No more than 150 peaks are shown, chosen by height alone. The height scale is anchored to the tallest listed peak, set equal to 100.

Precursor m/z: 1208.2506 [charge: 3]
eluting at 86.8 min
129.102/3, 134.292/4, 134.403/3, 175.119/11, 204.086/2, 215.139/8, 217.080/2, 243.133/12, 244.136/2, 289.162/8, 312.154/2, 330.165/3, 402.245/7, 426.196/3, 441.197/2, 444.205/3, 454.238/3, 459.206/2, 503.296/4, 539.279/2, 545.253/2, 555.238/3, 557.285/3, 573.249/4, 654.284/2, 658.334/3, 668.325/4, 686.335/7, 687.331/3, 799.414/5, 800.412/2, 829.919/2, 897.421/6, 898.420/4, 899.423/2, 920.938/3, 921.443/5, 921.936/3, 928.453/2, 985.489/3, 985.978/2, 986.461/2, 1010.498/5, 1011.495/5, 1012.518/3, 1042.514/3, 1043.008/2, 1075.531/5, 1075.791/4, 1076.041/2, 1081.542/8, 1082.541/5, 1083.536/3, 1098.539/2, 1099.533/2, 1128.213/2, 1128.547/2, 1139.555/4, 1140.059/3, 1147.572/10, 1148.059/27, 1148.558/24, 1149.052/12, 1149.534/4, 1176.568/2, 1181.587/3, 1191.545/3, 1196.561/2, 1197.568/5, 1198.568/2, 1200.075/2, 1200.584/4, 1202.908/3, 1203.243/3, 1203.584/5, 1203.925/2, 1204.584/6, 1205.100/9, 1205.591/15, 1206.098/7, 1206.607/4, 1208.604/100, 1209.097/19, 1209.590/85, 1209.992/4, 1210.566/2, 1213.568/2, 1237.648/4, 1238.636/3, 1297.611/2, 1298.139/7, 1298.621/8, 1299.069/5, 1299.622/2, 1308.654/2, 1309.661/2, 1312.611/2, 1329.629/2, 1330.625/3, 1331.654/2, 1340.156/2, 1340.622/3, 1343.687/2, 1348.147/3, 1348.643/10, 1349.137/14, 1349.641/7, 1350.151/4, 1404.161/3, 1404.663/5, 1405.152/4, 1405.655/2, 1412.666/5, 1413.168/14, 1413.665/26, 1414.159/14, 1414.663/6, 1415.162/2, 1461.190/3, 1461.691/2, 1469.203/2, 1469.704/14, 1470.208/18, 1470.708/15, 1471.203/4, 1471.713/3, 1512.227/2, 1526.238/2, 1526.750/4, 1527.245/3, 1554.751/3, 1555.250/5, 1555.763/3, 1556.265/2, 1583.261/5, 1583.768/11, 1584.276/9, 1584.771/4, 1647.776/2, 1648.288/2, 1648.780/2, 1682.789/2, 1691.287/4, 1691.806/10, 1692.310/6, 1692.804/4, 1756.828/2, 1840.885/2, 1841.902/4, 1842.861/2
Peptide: IESEGGLIETWNPNNKPFQC(+57.02)AGVALSRC(+47.98)TLNR [0.90]
Molecular formula: C153H244N46O52S2; Residues whose order the peaks leave open: I1-E2, P13-K16, P17-C20, G22-V23, S26-R27
Matched peaks:
* 175.119 = y1+
* 215.139 = a2+
* 217.080 = internal ES
* 243.133 = b2+
* 244.136 = b2+ 13C
* 289.162 = y2+
* 312.154 = b3-H2O+
* 330.165 = b3+
* 402.245 = y3+
* 441.197 = b4-H2O+
* 454.238 = internal PNNK
* 459.206 = b4+
* 503.296 = y4+
* 545.253 = a6+
* 555.238 = b6-H2O+
* 573.249 = b6+
* 654.284 = y5+
* 658.334 = a7+
* 668.325 = b7-H2O+
* 686.335 = b7+
* 799.414 = b8+
* 800.412 = b8+ 13C
* 897.421 = y7+
* 898.420 = y7+ 13C
* 899.423 = y7+ 13C2
* 920.938 = y16++
* 921.443 = y16++ 13C
* 921.936 = y16++ 13C2
* 928.453 = b9+
* 1010.498 = y8+
* 1011.495 = y8+ 13C
* 1081.542 = y9+
* 1082.541 = y9+ 13C
* 1083.536 = y9+ 13C2
* 1147.572 = y20++
* 1149.534 = b20-NH3++
* 1197.568 = b11-H2O+
* 1198.568 = b11-H2O+ 13C
* 1204.584 = y21++
* 1213.568 = b22-NH3++
* 1237.648 = y11+
* 1297.611 = y22++
* 1298.139 = b24-H2O++
* 1298.621 = b24-NH3++
* 1308.654 = y12+
* 1309.661 = y12+ 13C
* 1312.611 = b12-NH3+
* 1329.629 = b12+
* 1348.147 = y23++
* 1404.161 = y24-NH3++
* 1404.663 = y24-NH3++ 13C
* 1412.666 = y24++
* 1413.168 = y24++ 13C
* 1413.665 = y24++ 13C2
* 1414.159 = y24++ 13C3
* 1469.203 = y25++
* 1840.885 = y16+
* 1841.902 = y16+ 13C

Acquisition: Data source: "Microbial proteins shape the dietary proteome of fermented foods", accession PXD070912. Experimental condition: material: tempeh; extract: SDS lysate, S-Trap tryptic peptides. Peptides were generated by digestion with trypsin. Measured on Orbitrap Exploris 480 (HCD).